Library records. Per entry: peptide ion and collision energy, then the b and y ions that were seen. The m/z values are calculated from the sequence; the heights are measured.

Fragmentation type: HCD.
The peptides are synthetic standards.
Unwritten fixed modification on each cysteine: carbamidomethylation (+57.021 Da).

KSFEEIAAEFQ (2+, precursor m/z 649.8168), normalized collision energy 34
Masse 147.076, Int. 1000 "y1"
Masse 294.145, Int. 630 "y2"
Masse 1005.489, Int. 280 "b9"
Masse 876.446, Int. 180 "b8"
Masse 734.372, Int. 160 "b6"
Masse 805.409, Int. 150 "b7"
Masse 621.288, Int. 110 "b5"
Masse 492.245, Int. 50 "b4"
Masse 1152.557, Int. 50 "b10"
Masse 363.203, Int. 20 "b3"
Masse 403.208, Int. 20 "b7^2"
Masse 494.225, Int. 20 "y4"
Masse 565.262, Int. 20 "y5"
Masse 367.690, Int. 10 "b6^2"
Masse 423.187, Int. 10 "y3"

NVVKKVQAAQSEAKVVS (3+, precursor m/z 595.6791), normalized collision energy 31
Masse 214.119, Int. 1000 "b2"
Masse 677.378, Int. 643 "b13^2"
Masse 741.425, Int. 643 "b14^2"
Masse 786.459, Int. 554 "y15^2"
Masse 790.960, Int. 411 "b15^2"
Masse 205.118, Int. 375 "y2"
Masse 719.393, Int. 357 "y7"
Masse 641.859, Int. 286 "b12^2"
Masse 313.187, Int. 232 "b3"
Masse 736.925, Int. 232 "y14^2"
Masse 106.050, Int. 179 "y1"
Masse 847.452, Int. 161 "y8"
Masse 503.319, Int. 143 "y5"
Masse 918.489, Int. 125 "y9"
Masse 432.282, Int. 107 "y4"
Masse 533.822, Int. 107 "b10^2"
Masse 840.494, Int. 107 "b16^2"
Masse 632.361, Int. 89 "y6"
Masse 672.878, Int. 89 "y13^2"
Masse 796.504, Int. 89 "b7"
Masse 469.793, Int. 71 "b9^2"
Masse 938.578, Int. 71 "b9"
Masse 577.338, Int. 54 "b11^2"
Masse 867.541, Int. 54 "b8"
Masse 989.526, Int. 54 "y10"
Masse 304.187, Int. 36 "y3"

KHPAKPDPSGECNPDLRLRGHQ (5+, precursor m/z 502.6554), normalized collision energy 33
Masse 546.307, Int. 1000 "y9^2"
Masse 440.267, Int. 910 "y7^2"
Masse 266.161, Int. 330 "b2"
Masse 603.329, Int. 330 "y10^2"
Masse 683.344, Int. 260 "y11^2"
Masse 579.281, Int. 240 "y15^3"
Masse 776.376, Int. 220 "y13^2"
Masse 364.540, Int. 210 "y9^3"
Masse 572.791, Int. 190 "b11^2"
Masse 819.892, Int. 170 "y14^2"
Masse 147.076, Int. 150 "y1"
Masse 868.418, Int. 130 "y15^2"
Masse 249.133, Int. 100 "y4^2"
Masse 508.270, Int. 100 "b10^2"
Masse 293.847, Int. 80 "y7^3"
Masse 387.716, Int. 80 "b7^2"
Masse 497.781, Int. 80 "y8^2"
Masse 747.865, Int. 60 "y12^2"
Masse 652.806, Int. 50 "b12^2"
Masse 434.251, Int. 40 "b4"
Masse 748.703, Int. 40 "y20^3"
Masse 974.458, Int. 40 "y17^2"
Masse 455.898, Int. 30 "y11^3"
Masse 649.974, Int. 30 "y17^3"
Masse 692.673, Int. 30 "y18^3"
Masse 774.426, Int. 30 "b7"
Masse 382.196, Int. 20 "b11^3"
Masse 716.352, Int. 20 "y19^3"
Masse 284.135, Int. 10 "y2"
Masse 402.555, Int. 10 "y10^3"
Masse 479.759, Int. 10 "b9^2"
Masse 517.920, Int. 10 "y13^3"

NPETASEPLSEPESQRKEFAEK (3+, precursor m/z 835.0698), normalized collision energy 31
Masse 887.952, Int. 1000 "y15^2"
Masse 995.989, Int. 360 "y17^2"
Masse 1082.032, Int. 340 "y19^2"
Masse 1031.508, Int. 270 "y18^2"
Masse 212.103, Int. 210 "b2"
Masse 674.846, Int. 200 "y11^2"
Masse 1348.686, Int. 180 "y11"
Masse 341.146, Int. 150 "b3"
Masse 952.473, Int. 130 "y16^2"
Masse 782.884, Int. 120 "y13^2"
Masse 1146.553, Int. 90 "y20^2"
Masse 442.193, Int. 70 "b4"
Masse 494.261, Int. 60 "y4"
Masse 739.368, Int. 50 "y12^2"
Masse 347.193, Int. 40 "y3"
Masse 513.230, Int. 40 "b5"
Masse 839.426, Int. 40 "y14^2"
Masse 1564.760, Int. 40 "y13"
Masse 147.113, Int. 30 "y1"
Masse 276.155, Int. 30 "y2"
Masse 623.304, Int. 30 "y5"
Masse 561.799, Int. 20 "y9^2"
Masse 600.262, Int. 20 "b6"
Masse 729.305, Int. 20 "b7"
Masse 751.398, Int. 20 "y6"
Masse 907.500, Int. 20 "y7"
Masse 1122.590, Int. 20 "y9"
Masse 1477.728, Int. 20 "y12"
Masse 1774.897, Int. 20 "y15"

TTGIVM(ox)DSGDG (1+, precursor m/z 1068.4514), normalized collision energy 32
Masse 373.208, Int. 1000 "b4"
Masse 597.182, Int. 880 "y6"
Masse 260.124, Int. 780 "b3"
Masse 472.277, Int. 430 "b5"
Masse 696.250, Int. 390 "y7"
Masse 450.147, Int. 270 "y5"
Masse 203.103, Int. 260 "b2"
Masse 335.120, Int. 200 "y4"
Masse 734.339, Int. 120 "b7"
Masse 191.066, Int. 90 "y2"
Masse 866.356, Int. 80 "y9"
Masse 248.088, Int. 70 "y3"
Masse 821.371, Int. 50 "b8"
Masse 993.419, Int. 50 "b10"
Masse 967.404, Int. 20 "y10"

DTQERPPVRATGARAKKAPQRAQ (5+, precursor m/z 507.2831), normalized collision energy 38
Masse 147.076, Int. 1000 "y1"
Masse 599.326, Int. 830 "y5"
Masse 502.273, Int. 530 "y4"
Masse 300.167, Int. 510 "y5^2"
Masse 621.682, Int. 400 "b17^3"
Masse 217.082, Int. 360 "b2"
Masse 670.363, Int. 270 "y6"
Masse 635.041, Int. 230 "y18^3"
Masse 374.215, Int. 180 "y3"
Masse 645.361, Int. 180 "b18^3"
Masse 578.983, Int. 140 "b16^3"
Masse 602.690, Int. 130 "y17^3"
Masse 512.606, Int. 120 "b14^3"

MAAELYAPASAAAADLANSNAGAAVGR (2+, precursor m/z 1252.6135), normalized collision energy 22
Masse 1754.878, Int. 1000 "y20"
Masse 750.349, Int. 636 "b7"
Masse 679.312, Int. 318 "b6"
Masse 1825.915, Int. 318 "y21"
Masse 232.140, Int. 227 "y2"
Masse 1428.719, Int. 227 "y16"
Masse 877.943, Int. 182 "y20^2"
Masse 987.497, Int. 182 "y11"
Masse 1215.608, Int. 182 "y13"
Masse 1286.645, Int. 182 "y14"
Masse 1357.682, Int. 182 "y15"
Masse 516.249, Int. 136 "b5"
Masse 916.460, Int. 136 "y10"
Masse 994.993, Int. 136 "y22^2"
Masse 1586.788, Int. 136 "y18"
Masse 331.209, Int. 91 "y3"
Masse 402.246, Int. 91 "y4"
Masse 530.305, Int. 91 "y6"
Masse 802.417, Int. 91 "y9"
Masse 913.461, Int. 91 "y21^2"
Masse 918.439, Int. 91 "b9"
Masse 1051.535, Int. 91 "y23^2"
Masse 1076.508, Int. 91 "b11"
Masse 1100.581, Int. 91 "y12"
Masse 1147.545, Int. 91 "b12"
Masse 1218.582, Int. 91 "b13"
Masse 1289.620, Int. 91 "b14"
Masse 1499.756, Int. 91 "y17"
Masse 1988.978, Int. 91 "y22"
Masse 175.119, Int. 45 "y1"
Masse 403.165, Int. 45 "b4"
Masse 1005.471, Int. 45 "b10"
Masse 1151.575, Int. 45 "y25^2"
Masse 1404.646, Int. 45 "b15"
Masse 1517.730, Int. 45 "b16"